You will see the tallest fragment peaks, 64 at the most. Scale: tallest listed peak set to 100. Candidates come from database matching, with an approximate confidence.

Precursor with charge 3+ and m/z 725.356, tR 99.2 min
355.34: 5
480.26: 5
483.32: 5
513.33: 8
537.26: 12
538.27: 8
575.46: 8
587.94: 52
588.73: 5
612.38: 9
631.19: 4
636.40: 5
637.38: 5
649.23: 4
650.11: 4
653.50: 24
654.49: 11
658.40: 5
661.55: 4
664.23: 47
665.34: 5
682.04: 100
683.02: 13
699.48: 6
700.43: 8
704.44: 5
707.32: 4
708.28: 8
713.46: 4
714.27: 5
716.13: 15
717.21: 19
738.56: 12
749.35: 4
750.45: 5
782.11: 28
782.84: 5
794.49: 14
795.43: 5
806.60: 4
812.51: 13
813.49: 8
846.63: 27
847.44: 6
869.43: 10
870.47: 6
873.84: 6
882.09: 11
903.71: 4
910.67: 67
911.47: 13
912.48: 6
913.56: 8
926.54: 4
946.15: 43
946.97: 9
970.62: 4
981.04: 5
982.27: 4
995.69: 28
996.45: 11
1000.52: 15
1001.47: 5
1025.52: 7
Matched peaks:
b4 355.34
b6 483.32
y10^2+ 587.94
b7 612.38
y11^2+ 653.50
y19^3+ 664.23
y12^2+ 682.04
b8 699.48
b15^2+ 708.28
y13^2+ 738.56
y14^2+ 782.11
b9-H2O 794.49
b9-H2O isotope 795.43
b9 812.51
b9 isotope 813.49
y15^2+ 846.63
b10 869.43
b10 isotope 870.47
y16^2+ 882.09
y17^2+ 910.67
y18^2+ 946.15
y19^2+ 995.69
b11 or b20^2+ 1000.52
Best candidate: AIVAGAESLGMPSMVHGM[+15.9949]FPR
Match probability: 0.55
Next best: AIVAGAESLGMPSM[+15.9949]VHGMFPR - 0.45
Neutral mass: 2173.046 Da

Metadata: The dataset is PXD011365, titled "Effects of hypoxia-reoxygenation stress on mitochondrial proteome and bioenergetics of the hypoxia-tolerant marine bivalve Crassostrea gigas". Derived from Magallana gigas. Peptides were produced with trypsin as the protease. Tandem mass spectra were obtained by CID. Fragments were measured at unit resolution, so match them within 0.5 m/z.